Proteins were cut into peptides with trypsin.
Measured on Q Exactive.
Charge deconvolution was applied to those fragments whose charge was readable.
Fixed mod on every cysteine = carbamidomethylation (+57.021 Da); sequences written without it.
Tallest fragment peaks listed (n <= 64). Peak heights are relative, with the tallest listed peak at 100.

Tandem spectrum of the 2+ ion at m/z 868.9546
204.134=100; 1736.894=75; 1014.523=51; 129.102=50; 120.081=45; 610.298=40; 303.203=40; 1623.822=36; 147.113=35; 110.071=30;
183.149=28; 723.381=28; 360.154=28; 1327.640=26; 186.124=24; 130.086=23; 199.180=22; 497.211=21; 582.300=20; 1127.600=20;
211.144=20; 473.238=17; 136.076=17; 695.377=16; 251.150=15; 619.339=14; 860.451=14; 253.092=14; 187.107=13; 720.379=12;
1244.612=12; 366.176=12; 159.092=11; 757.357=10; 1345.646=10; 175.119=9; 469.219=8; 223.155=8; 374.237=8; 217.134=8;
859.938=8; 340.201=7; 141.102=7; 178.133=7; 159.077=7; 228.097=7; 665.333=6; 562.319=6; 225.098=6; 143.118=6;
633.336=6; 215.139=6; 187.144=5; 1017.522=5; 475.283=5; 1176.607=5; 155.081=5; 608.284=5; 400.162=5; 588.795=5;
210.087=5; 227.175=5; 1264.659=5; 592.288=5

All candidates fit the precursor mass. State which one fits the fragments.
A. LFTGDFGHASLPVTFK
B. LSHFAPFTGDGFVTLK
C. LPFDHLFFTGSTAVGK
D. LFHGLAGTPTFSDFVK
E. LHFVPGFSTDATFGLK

Final answer: C, LPFDHLFFTGSTAVGK.

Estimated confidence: 0.99
Explained peaks: 110.071 immonium H, 120.081 immonium F, 129.102 y1-H2O, 130.086 y1-NH3, 147.113 y1, 159.077 int. TG, 183.149 a2, 186.124 y2-H2O, 187.107 y2-NH3, 204.134 y2, 211.144 b2, 223.155 int. HL-CO, 225.098 int. DH-CO, 251.150 int. HL, 253.092 int. DH, 303.203 y3, 340.201 b3-H2O, 360.154 int. PFD, 366.176 int. DHL, 374.237 y4, 400.162 int. FDH, 473.238 b4, 475.283 y5, 497.211 int. PFDH, 562.319 y6, 582.300 a5, 592.288 b5-H2O, 610.298 b5, 619.339 y7, 720.379 y8, 723.381 b6, 859.938 precursor-H2O(2+), 860.451 precursor-NH3(2+), 1014.523 y10, 1017.522 b8, 1127.600 y11, 1244.612 b11-H2O, 1264.659 y12, 1345.646 b12-H2O, 1623.822 y15, 1736.894 precursor